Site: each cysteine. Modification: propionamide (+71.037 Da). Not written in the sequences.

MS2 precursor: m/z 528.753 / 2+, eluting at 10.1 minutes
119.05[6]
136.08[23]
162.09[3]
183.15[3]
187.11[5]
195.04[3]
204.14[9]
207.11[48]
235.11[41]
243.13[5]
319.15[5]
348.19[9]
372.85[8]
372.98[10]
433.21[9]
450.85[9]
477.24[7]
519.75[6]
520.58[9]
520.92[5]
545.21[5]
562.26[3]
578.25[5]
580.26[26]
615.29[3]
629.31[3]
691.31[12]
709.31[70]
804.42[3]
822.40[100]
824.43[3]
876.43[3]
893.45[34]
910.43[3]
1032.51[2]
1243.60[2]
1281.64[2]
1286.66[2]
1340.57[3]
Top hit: YAIEFNDGK
How sure: 0.99
Modifications: none | Molecular formula: C48H69N11O16 | Bonds covered: 6 of 8 | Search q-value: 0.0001 | Measured neutral mass: 1055.491 Da
Explained peaks: {"136.08": "immonium Y", "187.11": "y2-17", "204.14": "y2", "207.11": "a2", "235.11": "b2", "348.19": "b3", "433.21": "y4", "477.24": "b4", "519.75": "prec-18^2", "562.26": "y5-18", "691.31": "y6-18", "709.31": "y6", "822.40": "y7", "893.45": "y8"}

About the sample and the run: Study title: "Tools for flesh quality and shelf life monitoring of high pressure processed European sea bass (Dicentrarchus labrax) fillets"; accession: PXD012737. Sample: Dicentrarchus labrax. Experimental condition: run type: pooled QC. Protein cleavage by trypsin. Spectra were acquired on TripleTOF 5600.